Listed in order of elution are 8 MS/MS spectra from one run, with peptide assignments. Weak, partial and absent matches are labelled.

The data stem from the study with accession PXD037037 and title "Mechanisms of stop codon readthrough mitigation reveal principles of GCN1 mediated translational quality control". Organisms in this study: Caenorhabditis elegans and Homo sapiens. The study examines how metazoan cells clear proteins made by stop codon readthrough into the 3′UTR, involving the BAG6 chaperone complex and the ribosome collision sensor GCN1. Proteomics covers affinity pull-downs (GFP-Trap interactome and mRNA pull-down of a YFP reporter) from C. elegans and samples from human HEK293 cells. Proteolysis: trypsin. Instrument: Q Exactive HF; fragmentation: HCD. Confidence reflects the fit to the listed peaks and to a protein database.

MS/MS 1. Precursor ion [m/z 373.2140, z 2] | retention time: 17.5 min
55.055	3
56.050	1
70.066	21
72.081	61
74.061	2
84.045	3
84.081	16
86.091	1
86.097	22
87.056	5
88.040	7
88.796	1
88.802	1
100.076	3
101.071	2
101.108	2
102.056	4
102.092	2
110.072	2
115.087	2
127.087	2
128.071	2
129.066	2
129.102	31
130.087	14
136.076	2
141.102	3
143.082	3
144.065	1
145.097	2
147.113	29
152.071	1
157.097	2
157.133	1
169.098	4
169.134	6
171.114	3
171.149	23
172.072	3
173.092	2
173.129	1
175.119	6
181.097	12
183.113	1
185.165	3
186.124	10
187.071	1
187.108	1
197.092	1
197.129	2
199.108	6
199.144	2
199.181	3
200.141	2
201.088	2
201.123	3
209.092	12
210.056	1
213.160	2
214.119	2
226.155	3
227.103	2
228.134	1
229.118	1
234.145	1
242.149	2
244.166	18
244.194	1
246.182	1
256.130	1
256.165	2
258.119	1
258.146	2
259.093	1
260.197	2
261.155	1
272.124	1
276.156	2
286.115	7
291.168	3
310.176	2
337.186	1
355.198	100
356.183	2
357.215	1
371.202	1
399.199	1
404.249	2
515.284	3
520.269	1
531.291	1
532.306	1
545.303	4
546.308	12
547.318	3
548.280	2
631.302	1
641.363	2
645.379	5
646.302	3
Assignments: nothing assigned
Sequence: none found

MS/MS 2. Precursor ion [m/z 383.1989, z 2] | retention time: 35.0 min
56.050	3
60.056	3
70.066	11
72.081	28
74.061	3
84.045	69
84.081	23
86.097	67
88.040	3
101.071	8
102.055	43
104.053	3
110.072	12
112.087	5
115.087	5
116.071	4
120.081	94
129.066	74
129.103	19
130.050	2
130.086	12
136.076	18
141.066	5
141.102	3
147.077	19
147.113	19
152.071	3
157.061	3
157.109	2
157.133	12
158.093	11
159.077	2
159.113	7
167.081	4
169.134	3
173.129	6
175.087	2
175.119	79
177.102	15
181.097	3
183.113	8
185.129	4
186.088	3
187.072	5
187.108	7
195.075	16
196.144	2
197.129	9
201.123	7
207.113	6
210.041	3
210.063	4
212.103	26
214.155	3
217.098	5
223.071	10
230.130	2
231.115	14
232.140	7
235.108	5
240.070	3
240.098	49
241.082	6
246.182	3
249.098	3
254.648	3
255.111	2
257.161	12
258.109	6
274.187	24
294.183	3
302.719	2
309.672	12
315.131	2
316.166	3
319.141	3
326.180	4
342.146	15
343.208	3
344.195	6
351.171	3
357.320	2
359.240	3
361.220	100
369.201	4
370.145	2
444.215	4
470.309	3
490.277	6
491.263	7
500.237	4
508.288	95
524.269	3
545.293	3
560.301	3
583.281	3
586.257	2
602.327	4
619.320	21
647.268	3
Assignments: 175.119: y1 +R; 274.187: y2 +V; 361.220: y3 +S; 508.288: y4 +F; 254.648: y4²⁺; 187.072: b2 +DA; 258.109: b3 +A; 157.109: y1-H2O; 158.093: y1-NH3; 257.161: y2-NH3; 343.208: y3-H2O; 344.195: y3-NH3; 490.277: y4-H2O; 491.263: y4-NH3; 240.098: b3-H2O; 88.040: a1; 159.077: a2; 159.113: internal-SV-CO; 187.108: internal-SV; 207.113: internal-FS-CO; 217.098: internal-FS-H2O; 235.108: internal-FS; 72.081: imm. V; 112.087: imm. R-NH3; 120.081: imm. F
Sequence: DAAFSVR (prob. 65%); alternatively anything else (prob. 35%)

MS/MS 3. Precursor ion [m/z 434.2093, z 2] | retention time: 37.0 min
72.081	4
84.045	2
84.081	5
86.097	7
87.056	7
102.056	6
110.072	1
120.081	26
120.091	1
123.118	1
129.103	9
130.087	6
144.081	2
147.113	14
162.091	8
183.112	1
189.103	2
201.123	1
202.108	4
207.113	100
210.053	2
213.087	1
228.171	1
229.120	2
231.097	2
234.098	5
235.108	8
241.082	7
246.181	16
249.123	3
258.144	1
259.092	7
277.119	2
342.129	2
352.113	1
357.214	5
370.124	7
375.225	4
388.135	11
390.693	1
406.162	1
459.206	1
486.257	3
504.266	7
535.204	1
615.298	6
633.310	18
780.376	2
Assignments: 147.113: y1 +K; 246.181: y2 +V; 375.225: y3 +E; 504.266: y4 +E; 633.310: y5 +E; 780.376: y6 +F; 390.693: y6²⁺; 235.108: b2 +SF; 129.103: y1-H2O; 130.087: y1-NH3; 228.171: y2-H2O; 357.214: y3-H2O; 486.257: y4-H2O; 615.298: y5-H2O; 207.113: a2; 201.123: internal-EV-CO; 229.120: internal-EV; 231.097: internal-EE-CO; 241.082: internal-EE-H2O; 249.123: internal-FE-CO; 259.092: internal-EE; 277.119: internal-FE; 370.124: internal-EEE-H2O; 388.135: internal-EEE; 406.162: internal-FEE; 535.204: internal-FEEE; 72.081: imm. V; 84.045: imm. E-H2O; 84.081: imm. K-NH3; 102.056: imm. E; 120.081: imm. F
Sequence: SFEEEVK (prob. 95%)
Modifications: none | Formula: C38H58N8O15 | Bonds covered: 6 of 6 | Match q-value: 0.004 | Protein match: Peptidase M24 domain-containing protein (CELE_W08E12.7, Q9N5B3)

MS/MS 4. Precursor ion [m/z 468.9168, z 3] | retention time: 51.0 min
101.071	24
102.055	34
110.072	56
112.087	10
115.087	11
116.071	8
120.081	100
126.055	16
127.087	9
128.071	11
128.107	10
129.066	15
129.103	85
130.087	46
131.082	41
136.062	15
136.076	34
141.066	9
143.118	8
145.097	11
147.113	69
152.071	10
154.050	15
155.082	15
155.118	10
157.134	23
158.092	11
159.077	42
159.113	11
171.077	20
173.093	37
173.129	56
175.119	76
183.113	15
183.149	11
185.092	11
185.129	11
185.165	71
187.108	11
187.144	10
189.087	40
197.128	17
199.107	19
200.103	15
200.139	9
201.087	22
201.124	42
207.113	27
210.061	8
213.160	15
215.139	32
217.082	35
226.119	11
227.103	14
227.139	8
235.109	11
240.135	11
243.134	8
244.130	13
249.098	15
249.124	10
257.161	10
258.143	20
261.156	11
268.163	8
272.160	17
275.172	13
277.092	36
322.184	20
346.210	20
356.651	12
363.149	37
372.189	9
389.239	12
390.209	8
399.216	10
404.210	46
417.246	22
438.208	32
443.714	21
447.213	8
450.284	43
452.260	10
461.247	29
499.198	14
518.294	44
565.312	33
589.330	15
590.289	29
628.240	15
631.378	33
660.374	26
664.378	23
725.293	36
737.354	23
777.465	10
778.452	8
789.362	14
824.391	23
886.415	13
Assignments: nothing assigned
Sequence: unknown

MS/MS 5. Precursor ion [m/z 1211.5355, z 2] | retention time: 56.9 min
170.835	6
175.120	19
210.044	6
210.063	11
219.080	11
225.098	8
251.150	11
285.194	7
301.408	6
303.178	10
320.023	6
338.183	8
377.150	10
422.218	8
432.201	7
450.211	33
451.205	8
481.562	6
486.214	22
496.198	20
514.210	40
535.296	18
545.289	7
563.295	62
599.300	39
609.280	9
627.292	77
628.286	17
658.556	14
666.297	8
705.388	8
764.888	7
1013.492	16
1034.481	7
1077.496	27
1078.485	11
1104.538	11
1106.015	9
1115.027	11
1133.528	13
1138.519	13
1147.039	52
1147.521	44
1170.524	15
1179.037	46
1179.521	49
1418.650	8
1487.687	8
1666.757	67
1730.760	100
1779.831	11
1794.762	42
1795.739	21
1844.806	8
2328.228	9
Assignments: nothing assigned
Sequence: no peptide assigned

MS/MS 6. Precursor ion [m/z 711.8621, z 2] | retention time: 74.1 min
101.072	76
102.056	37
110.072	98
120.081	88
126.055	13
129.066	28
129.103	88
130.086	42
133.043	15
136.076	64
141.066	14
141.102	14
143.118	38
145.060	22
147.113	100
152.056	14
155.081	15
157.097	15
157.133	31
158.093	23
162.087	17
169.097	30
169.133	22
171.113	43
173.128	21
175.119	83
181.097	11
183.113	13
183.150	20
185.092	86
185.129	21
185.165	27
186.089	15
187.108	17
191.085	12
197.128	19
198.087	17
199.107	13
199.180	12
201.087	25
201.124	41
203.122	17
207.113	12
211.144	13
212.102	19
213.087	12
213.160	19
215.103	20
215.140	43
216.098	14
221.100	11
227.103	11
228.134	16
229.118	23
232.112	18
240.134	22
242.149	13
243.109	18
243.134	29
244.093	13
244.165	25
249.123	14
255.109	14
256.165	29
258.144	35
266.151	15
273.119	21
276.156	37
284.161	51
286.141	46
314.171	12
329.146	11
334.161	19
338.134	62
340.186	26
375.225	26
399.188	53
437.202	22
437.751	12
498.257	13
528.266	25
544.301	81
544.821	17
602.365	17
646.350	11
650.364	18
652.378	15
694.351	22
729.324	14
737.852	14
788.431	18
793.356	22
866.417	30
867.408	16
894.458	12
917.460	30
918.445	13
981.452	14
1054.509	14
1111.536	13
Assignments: nothing assigned
Sequence: unknown

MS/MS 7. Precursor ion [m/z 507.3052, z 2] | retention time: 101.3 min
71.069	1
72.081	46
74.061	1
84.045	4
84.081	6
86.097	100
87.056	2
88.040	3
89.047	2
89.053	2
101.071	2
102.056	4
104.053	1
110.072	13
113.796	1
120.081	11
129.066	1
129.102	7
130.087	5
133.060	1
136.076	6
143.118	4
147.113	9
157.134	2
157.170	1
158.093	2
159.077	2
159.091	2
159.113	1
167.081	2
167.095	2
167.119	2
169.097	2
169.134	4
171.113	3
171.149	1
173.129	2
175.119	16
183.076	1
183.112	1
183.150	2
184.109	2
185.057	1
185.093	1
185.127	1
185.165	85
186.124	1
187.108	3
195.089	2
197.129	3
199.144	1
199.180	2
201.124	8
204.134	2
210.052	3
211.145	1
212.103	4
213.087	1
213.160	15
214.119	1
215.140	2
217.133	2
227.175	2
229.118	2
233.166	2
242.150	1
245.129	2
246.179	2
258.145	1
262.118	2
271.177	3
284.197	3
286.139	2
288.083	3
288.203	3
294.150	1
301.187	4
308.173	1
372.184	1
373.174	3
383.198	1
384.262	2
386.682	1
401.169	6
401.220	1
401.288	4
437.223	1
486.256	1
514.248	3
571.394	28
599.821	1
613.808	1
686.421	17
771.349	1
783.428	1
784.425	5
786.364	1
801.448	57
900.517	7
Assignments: nothing assigned
Sequence: unknown

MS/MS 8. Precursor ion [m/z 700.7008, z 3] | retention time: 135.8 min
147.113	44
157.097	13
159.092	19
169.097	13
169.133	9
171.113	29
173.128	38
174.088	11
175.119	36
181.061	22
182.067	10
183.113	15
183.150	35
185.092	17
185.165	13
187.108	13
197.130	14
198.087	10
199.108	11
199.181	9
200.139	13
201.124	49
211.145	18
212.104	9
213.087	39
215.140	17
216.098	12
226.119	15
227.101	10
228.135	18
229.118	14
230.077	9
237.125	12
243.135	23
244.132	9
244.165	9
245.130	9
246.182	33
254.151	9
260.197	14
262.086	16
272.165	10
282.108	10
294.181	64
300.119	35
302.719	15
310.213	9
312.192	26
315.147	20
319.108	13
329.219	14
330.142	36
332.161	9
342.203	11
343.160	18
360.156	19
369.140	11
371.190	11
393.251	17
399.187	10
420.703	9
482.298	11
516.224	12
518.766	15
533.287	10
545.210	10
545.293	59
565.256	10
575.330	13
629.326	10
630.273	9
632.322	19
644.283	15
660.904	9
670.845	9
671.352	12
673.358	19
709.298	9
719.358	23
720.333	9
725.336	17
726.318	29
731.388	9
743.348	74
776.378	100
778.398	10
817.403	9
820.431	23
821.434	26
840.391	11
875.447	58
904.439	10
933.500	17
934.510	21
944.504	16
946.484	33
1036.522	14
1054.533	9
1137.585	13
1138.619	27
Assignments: nothing assigned
Sequence: no confident match